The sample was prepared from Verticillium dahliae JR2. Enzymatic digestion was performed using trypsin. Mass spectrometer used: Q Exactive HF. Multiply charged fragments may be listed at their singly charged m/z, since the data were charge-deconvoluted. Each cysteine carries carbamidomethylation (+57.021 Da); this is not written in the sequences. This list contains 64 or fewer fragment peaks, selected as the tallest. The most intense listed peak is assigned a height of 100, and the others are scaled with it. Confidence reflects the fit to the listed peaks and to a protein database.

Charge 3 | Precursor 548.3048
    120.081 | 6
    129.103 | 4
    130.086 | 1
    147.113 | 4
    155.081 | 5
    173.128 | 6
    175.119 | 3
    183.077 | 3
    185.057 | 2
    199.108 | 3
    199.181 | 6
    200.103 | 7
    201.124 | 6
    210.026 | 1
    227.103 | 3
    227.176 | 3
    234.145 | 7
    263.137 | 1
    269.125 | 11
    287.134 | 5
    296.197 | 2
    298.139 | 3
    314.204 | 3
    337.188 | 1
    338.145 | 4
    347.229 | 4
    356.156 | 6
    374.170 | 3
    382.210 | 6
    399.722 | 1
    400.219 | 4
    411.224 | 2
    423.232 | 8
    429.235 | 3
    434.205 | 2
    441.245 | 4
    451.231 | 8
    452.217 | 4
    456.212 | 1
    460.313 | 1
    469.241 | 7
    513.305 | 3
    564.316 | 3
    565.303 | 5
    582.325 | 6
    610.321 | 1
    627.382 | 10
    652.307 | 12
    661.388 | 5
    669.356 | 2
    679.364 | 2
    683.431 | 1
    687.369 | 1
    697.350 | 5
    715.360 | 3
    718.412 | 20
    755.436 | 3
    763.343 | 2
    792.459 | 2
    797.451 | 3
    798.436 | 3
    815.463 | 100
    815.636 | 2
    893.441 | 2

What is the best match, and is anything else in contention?
AQSLIDSLPGNSLLSK
Est. probability: 0.99

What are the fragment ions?
y1-H2O+ 129.103; y1-NH3+ 130.086; y1+ 147.113; internal PG 155.081; internal SL-CO 173.128; b2-NH3+ 183.077; internal LI-CO 199.181; b2+ 200.103; internal SL 201.124; internal LI 227.176; y2+ 234.145; b3-H2O+ 269.125; b3+ 287.134; y3+ 347.229; internal PGNS 356.156; b4-H2O+ 382.210; y8-NH3++ 399.722; b4+ 400.219; internal SLID 429.235; y4+ 460.313; internal PGNSL 469.241; b5+ 513.305; internal PGNSLL 582.325; b6-H2O+ 610.321; y6+ 661.388; a7+ 687.369; b7-H2O+ 697.350; b7+ 715.360; y7+ 718.412; y8-H2O+ 797.451; y8-NH3+ 798.436; y8+ 815.463

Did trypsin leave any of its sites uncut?
Zero missed sites.

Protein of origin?
ATP synthase subunit 4 (BJF96_g2123, A0A2J8DAR9), residues 48 to 63.

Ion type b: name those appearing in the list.
b2, b3, b4, b5 and b7.

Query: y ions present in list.
y1, y2, y3, y4, y6, y7 and y8.